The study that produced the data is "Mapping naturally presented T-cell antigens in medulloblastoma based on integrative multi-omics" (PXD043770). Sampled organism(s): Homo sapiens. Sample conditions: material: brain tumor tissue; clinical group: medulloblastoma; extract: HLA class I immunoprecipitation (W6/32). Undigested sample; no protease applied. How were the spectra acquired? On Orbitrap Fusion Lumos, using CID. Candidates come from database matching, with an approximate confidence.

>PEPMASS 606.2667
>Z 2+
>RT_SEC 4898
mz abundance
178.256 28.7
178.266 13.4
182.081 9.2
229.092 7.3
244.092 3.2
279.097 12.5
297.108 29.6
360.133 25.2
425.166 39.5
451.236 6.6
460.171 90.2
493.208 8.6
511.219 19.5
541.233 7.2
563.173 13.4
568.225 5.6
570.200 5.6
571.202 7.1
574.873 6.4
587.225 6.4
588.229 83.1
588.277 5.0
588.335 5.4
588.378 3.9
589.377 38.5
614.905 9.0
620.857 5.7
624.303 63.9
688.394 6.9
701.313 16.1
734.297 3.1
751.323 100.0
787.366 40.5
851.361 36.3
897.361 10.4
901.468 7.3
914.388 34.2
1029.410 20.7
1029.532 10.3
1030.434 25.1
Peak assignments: 182.08 (y1), 425.17 (y3), 588.23 (y4), 701.31 (y5), 511.22 (b4), 624.30 (b5), 787.37 (b6), 571.20 (y4-NH3), 493.21 (b4-H2O)
Potential peptides: {"SFFEIYNEY": "99%"}
Modified residues: none
Chemical formula: C59H74N10O18
Precursor error: +0.5 ppm
Share of listed intensity explained: 33%
Cleavages seen: 4 of 8
Taxon: Homo sapiens
Observed mass: 1210.519 Da
Another precursor seems to contribute: NNMPFFYDY/2 at m/z 605.75, with 229.09 (b2), 297.11 (y2), 360.13 (b3), 460.17 (y3), 751.32 (b6), 851.36 (y6), 914.39 (b7), 1029.41 (b8)